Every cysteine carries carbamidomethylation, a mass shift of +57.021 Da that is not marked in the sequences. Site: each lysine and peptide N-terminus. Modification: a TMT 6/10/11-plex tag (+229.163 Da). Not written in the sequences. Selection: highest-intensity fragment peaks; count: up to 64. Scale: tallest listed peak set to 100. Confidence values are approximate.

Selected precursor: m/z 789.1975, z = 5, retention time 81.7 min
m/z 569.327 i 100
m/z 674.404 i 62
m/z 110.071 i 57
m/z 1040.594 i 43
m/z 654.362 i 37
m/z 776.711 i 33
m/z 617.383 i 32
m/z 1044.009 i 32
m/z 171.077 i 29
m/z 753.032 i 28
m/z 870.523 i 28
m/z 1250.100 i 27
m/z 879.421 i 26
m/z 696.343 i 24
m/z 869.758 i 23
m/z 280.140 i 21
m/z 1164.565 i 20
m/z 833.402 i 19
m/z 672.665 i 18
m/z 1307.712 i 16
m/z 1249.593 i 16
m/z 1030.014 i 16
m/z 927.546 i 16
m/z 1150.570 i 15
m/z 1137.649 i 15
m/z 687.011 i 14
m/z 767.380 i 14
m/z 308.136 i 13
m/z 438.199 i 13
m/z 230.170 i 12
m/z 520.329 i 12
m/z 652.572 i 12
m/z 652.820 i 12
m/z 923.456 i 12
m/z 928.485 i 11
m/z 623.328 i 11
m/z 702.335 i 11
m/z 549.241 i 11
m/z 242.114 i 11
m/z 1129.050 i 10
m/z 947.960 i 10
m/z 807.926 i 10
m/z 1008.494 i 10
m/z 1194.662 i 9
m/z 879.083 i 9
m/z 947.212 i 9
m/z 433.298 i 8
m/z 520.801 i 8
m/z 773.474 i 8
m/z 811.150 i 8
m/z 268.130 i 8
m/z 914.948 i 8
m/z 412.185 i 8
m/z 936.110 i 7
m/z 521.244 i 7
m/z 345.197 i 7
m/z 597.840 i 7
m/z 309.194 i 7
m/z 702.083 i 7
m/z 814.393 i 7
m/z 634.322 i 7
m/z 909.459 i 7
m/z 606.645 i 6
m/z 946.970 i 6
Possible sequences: {"DGSP(ox)GGKGDRGENGSP(ox)GAP(ox)GAP(ox)GHP(ox)GPP(ox)GPVGPSGK": "65%"}
Precursor neutral mass: 3940.951 Da
Assignments: [(110.07, "H immonium"), (171.08, "int. P(ox)G"), (230.17, "whole tag"), (242.11, "int. P(ox)GA"), (268.13, "int. P(ox)GP"), (308.14, "int. P(ox)GH"), (309.19, "y4++"), (345.20, "b1+"), (412.19, "int. P(ox)GAP(ox)G"), (433.30, "y2+"), (438.20, "int. P(ox)GPP(ox)G"), (520.33, "y3+"), (520.80, "y9++"), (549.24, "int. P(ox)GAP(ox)GH"), (569.33, "y10++"), (597.84, "y11++"), (617.38, "y4+"), (623.33, "b9++"), (654.36, "y12++"), (672.67, "b17+++"), (674.40, "y5+"), (696.34, "b18+++"), (753.03, "b20+++"), (773.47, "y6+"), (776.71, "b21+++"), (807.93, "y15++"), (814.39, "b22+++"), (833.40, "b23+++"), (870.52, "y7+"), (879.08, "b24+++"), (879.42, "b24+++ isotope"), (914.95, "b15-NH3++"), (923.46, "b15++"), (927.55, "y8+"), (928.49, "y18++"), (1008.49, "b17++"), (1040.59, "y9+"), (1044.01, "b18++"), (1129.05, "b20++"), (1137.65, "y10+"), (1164.57, "b21++"), (1194.66, "y11+"), (1249.59, "b23++"), (1250.10, "b23++ isotope"), (1307.71, "y12+")]

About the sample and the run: The biological material was derived from Mus musculus. Experimental condition: strain: C57BL/6 background; material: tibialis anterior muscle; health: mixed: healthy and Duchenne muscular dystrophy models; time: 80 weeks of age; multiplexed genotypes: wild type, mdx, mdx52 (3 mice each). The sample was digested using trypsin. Fragmentation was carried out by HCD, with Q Exactive as the instrument.